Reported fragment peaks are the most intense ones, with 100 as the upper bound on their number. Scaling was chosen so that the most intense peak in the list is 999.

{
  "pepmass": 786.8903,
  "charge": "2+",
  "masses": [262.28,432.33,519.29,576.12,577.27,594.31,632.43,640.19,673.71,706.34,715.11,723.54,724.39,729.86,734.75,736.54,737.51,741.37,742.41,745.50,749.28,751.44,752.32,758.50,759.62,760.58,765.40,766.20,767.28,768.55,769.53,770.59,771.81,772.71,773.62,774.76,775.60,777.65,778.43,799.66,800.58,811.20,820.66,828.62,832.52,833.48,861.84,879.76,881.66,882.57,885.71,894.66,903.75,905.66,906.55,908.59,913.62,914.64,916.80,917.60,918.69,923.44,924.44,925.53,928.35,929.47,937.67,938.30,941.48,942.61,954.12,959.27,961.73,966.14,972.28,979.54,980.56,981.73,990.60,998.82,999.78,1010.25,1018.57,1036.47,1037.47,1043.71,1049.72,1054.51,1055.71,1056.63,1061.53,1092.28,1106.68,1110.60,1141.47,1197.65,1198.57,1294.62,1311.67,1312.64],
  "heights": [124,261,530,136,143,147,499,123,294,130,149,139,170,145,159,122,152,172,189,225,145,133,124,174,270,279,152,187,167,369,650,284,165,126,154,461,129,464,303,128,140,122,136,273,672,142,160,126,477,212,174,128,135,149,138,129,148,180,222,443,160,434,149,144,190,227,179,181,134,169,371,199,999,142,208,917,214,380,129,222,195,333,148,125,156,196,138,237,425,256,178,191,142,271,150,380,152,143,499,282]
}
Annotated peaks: 432.33 = y4, 519.29 = y5 +S, 632.43 = y6 +L, 745.50 = y7 +I, 832.52 = y8 +S, 979.54 = y9 +F, 1110.60 = y10 +M, 1197.65 = y11 +S, 1311.67 = y12 +N, 729.86 = y13^2 +F, 594.31 = b5, 741.37 = b6 +F, 941.48 = b8 +SI, 1054.51 = b9 +L, 1141.47 = b10 +S, 577.27 = b5-NH3, 724.39 = b6-NH3, 923.44 = b8-H2O, 1036.47 = b9-H2O, 1037.47 = b9-NH3, 262.28 = y2 or b2, 1294.62 = b12-NH3 or y12-NH3, 777.65 = p-H2O^2, 833.48 = y8 13C, 980.56 = y9 13C, 1312.64 = y12 13C
Assignment: NFNSMFSILSGLDK
Confidence: 99%
PTMs: none; Formula: C70H109N17O22S; Bond coverage: 10 of 13; Measured neutral mass: 1571.766 Da; Order not fixed by the main ion series: G11-K14

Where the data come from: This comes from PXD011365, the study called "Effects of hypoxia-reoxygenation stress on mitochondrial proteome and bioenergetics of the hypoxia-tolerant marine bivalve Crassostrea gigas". Organism of origin: Magallana gigas. Experimental condition: material: gill mitochondria; extract: phosphoprotein-enriched mitochondrial proteins. Enzyme: trypsin. The fragment scans are low resolution (about ±0.5 m/z).